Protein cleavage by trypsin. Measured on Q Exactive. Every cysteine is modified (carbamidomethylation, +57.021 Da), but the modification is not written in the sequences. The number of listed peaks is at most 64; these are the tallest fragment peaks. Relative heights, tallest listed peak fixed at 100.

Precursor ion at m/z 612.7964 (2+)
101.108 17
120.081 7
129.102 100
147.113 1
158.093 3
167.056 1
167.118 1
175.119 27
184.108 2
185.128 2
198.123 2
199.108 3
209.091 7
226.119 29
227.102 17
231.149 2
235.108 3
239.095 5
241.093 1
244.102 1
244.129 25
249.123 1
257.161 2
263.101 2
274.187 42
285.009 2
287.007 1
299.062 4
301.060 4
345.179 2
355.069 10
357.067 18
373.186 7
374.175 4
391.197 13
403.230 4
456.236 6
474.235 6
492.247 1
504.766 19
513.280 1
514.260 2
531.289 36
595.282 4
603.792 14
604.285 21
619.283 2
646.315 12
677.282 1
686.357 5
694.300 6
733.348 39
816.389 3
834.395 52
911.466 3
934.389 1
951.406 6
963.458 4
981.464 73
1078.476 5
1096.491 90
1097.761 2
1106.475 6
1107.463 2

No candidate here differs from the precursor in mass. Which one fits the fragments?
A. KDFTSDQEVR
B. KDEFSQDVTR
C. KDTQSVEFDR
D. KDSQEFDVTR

A, that is, KDFTSDQEVR. Ion types: b and y; matched: 14 for A, 4 for B, 5 for C and 4 for D.

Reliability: 0.99
Marked peaks: a1 = 101.108; Imm-F = 120.081; y1-NH3 = 158.093; y1 = 175.119; b2-H2O = 226.119; b2-NH3 = 227.102; int DF-CO = 235.108; b2 = 244.129; int FT = 249.123; y2-NH3 = 257.161; int DF = 263.101; y2 = 274.187; b3-H2O = 373.186; b3-NH3 = 374.175; b3 = 391.197; y3 = 403.230; b4-H2O = 474.235; b4 = 492.247; y4-H2O = 513.280; y4-NH3 = 514.260; y4 = 531.289; p-H2O²⁺ = 603.792; p-NH3²⁺ = 604.285; y5 = 646.315; b6-NH3 = 677.282; b6 = 694.300; y6 = 733.348; y7-H2O = 816.389; y7 = 834.395; b8 = 951.406; y8-H2O = 963.458; y8 = 981.464; y9-H2O = 1078.476; y9 = 1096.491